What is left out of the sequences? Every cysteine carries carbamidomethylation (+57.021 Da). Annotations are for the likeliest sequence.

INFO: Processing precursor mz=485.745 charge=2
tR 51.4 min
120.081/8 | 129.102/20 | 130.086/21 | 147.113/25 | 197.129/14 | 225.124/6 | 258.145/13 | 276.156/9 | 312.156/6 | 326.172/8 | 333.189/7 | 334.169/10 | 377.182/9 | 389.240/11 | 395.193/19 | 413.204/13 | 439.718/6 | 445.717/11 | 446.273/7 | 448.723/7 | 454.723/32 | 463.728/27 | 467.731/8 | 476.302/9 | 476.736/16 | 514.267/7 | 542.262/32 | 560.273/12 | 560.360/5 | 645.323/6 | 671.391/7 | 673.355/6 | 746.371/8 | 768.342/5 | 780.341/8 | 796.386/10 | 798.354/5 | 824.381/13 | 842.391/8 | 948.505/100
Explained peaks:
147.113	y1
276.156	y2
389.240	y3
746.371	y6
225.124	b2
824.381	b7
129.102	y1-H2O
130.086	y1-NH3
258.145	y2-H2O
197.129	a2
326.172	a3
796.386	a7
Interpretation: Q(-17.03)LENNIEK
P(correct): 65%
Other contenders: none close
Observed mass: 969.475 Da

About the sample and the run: organism=Mus musculus. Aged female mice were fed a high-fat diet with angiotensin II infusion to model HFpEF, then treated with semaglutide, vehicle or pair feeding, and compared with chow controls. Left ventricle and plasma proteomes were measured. Experimental condition: material: blood plasma. Peptides were produced with trypsin as the protease. Fragmentation = HCD.